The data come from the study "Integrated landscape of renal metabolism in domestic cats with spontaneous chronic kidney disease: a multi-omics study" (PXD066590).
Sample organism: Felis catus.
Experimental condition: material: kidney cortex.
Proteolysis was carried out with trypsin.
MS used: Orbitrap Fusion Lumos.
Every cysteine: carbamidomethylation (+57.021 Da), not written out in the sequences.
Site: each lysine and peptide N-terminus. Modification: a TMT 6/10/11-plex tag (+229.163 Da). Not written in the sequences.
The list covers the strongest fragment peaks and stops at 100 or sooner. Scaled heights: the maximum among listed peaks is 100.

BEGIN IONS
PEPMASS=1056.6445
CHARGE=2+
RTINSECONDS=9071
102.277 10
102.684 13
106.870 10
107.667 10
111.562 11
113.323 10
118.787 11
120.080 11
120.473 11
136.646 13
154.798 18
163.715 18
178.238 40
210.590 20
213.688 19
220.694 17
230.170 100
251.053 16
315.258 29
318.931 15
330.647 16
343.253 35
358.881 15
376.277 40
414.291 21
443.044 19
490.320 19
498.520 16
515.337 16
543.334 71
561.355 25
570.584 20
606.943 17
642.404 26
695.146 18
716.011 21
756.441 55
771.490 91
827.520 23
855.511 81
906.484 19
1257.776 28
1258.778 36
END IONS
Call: IAEVGGVPYLLPLANK 99%
Modifications: only the fixed ones
Chemical formula: C94[13C]8H168N20[15N]2O25
Organism: Felis catus
Measured neutral mass: 2111.274 Da
Peak assignments:
whole tag: 230.170
a_1: 315.258
b_1: 343.253
y_1: 376.277
b_2: 414.291
y_2: 490.320
a_3: 515.337
b_3: 543.334
y_3: 561.355
b_4: 642.404
b_6: 756.441
y_5: 771.490
a_7: 827.520
b_7: 855.511
y_9: 1257.776
y_9 13C: 1258.778